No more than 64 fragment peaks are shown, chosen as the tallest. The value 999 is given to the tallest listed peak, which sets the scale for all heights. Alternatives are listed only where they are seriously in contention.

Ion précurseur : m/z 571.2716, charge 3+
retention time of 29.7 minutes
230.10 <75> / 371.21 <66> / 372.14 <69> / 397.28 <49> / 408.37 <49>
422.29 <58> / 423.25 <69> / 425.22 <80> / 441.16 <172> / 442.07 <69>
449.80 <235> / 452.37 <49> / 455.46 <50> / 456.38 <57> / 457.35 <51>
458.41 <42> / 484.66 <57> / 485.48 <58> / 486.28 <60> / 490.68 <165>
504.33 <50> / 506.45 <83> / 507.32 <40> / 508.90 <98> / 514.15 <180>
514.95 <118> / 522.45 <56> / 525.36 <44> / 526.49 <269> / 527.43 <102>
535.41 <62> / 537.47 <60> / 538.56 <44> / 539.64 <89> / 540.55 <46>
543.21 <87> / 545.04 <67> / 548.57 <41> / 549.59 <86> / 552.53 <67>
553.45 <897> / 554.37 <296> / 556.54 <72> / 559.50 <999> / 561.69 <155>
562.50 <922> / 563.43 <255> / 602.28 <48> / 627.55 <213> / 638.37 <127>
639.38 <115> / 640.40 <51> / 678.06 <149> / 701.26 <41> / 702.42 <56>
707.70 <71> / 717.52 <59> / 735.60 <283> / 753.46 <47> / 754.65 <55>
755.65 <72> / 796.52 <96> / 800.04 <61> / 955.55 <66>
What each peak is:
mz,ion
423.25,y3-H2O
441.16,y3 or b4-H2O
449.80,y7++
490.68,y12+++
506.45,y8++ or b9-H2O++
627.55,y10++ or b11-H2O++
678.06,y11++
701.26,b6
735.60,y12++
Plausible peptides: {"EIDTQNISQNQEHR": "99%"}
Modifications: none
Formula: C68H110N24O28
Error: +0.5 ppm
Organism: Clostridioides difficile
Order not fixed by the main ion series: E1-I2, T4-N6, S8-R14

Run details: The sample material stems from Clostridioides difficile 630. Enzyme: trypsin. MS instrument: LTQ Orbitrap Velos | fragmentation: CID. MS2 resolution: low (0.5 m/z tolerance).